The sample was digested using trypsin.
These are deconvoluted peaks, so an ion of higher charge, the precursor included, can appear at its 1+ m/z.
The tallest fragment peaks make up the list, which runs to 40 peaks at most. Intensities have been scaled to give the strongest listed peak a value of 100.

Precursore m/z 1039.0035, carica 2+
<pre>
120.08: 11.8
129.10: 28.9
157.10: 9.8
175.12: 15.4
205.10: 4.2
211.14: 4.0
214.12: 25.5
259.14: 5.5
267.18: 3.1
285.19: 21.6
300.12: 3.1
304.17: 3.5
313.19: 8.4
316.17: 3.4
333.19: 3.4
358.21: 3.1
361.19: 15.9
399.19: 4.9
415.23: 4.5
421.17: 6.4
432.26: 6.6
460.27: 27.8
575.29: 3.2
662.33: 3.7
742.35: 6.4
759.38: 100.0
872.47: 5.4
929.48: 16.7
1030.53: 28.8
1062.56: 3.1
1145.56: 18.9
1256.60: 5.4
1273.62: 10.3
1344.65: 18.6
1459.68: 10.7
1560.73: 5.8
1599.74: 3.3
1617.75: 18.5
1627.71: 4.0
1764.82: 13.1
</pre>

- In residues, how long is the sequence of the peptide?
  A total of 20 residues.

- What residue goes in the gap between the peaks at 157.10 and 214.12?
  The interval measures 57.02 and matches glycine (G), residue mass 57.02.

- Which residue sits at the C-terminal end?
  R = arginine.

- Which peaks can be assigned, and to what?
  Imm-F: 120.08
a2: 129.10
b2: 157.10
y1: 175.12
int FG: 205.10
int IP: 211.14
b3: 214.12
a4: 285.19
int PSD: 300.12
int GVF: 304.17
b4: 313.19
int PSDV: 399.19
int FGTD: 421.17
y3: 460.27
y4: 575.29
y5: 662.33
y6-NH3: 742.35
y6: 759.38
y7: 872.47
y8: 929.48
y9: 1030.53
y10: 1145.56
y11-NH3: 1256.60
y11: 1273.62
y12: 1344.65
y13: 1459.68
y14: 1560.73
b17-H2O: 1599.74
b17: 1617.75
y16: 1764.82

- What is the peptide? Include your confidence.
  #1 GVGVFGTDAQDTGIPSDVWR, firm, 99%